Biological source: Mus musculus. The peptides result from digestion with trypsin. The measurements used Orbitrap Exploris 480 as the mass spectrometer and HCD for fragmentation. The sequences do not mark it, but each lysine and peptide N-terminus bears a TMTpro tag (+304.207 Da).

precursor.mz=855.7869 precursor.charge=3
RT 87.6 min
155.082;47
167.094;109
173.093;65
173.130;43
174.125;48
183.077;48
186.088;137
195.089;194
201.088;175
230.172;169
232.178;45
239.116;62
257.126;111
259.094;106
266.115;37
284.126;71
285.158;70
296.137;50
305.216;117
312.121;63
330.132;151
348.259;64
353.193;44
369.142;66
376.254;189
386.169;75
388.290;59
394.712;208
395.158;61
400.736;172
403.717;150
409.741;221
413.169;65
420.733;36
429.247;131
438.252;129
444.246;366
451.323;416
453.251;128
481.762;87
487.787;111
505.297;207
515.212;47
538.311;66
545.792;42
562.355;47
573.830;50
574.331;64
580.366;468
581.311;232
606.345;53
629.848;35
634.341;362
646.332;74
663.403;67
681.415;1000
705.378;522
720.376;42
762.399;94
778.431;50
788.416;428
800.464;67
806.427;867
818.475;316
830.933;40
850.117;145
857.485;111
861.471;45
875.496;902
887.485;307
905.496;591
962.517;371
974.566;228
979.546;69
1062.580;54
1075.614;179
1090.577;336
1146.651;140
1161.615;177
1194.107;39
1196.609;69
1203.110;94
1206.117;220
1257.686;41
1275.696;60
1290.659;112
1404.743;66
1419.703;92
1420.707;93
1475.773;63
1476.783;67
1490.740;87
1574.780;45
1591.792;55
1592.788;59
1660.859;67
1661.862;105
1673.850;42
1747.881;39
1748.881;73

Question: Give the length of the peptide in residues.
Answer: Its length is 19 residues.

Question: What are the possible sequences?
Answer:
1) AEEATVGQAEEATVGHTEK (0.99)

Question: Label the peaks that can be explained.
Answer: 155.082 [internal AT-H2O], 167.094 [internal GH-CO], 173.093 [internal AT], 183.077 [internal EA-H2O], 186.088 [internal GQ], 195.089 [internal GH], 201.088 [internal EA], 239.116 [internal HT], 257.126 [internal GQA], 259.094 [internal EE], 285.158 [internal VGQ], 296.137 [internal GHT], 305.216 [intact tag], 312.121 [internal EEA-H2O], 330.132 [internal EEA], 348.259 [a1], 376.254 [b1], 386.169 [internal GQAE], 400.736 [y4-H2O^2+], 409.741 [y4^2+], 429.247 [y5-H2O^2+], 438.252 [y5^2+], 451.323 [y1], 487.787 [y6^2+], 505.297 [b2], 538.311 [y7^2+], 562.355 [y2-H2O], 573.830 [y8^2+], 574.331 [y8^2+ isotope], 580.366 [y2], 606.345 [a3], 634.341 [b3], 663.403 [y3-H2O], 681.415 [y3], 705.378 [b4], 778.431 [a5], 788.416 [b5-H2O], 800.464 [y4-H2O], 806.427 [b5], 818.475 [y4], 830.933 [y13^2+], 850.117 [precursor-NH3^3+], 857.485 [y5-H2O], 875.496 [y5], 887.485 [b6-H2O], 905.496 [b6], 962.517 [b7], 974.566 [y6], 1062.580 [a8], 1075.614 [y7], 1090.577 [b8], 1146.651 [y8], 1161.615 [b9], 1257.686 [y9-H2O], 1275.696 [y9], 1290.659 [b10], 1404.743 [y10], 1419.703 [b11], 1420.707 [b11 isotope], 1475.773 [y11], 1476.783 [y11 isotope], 1490.740 [b12], 1591.792 [b13], 1592.788 [b13 isotope], 1660.859 [y13], 1661.862 [y13 isotope], 1747.881 [b15], 1748.881 [b15 isotope]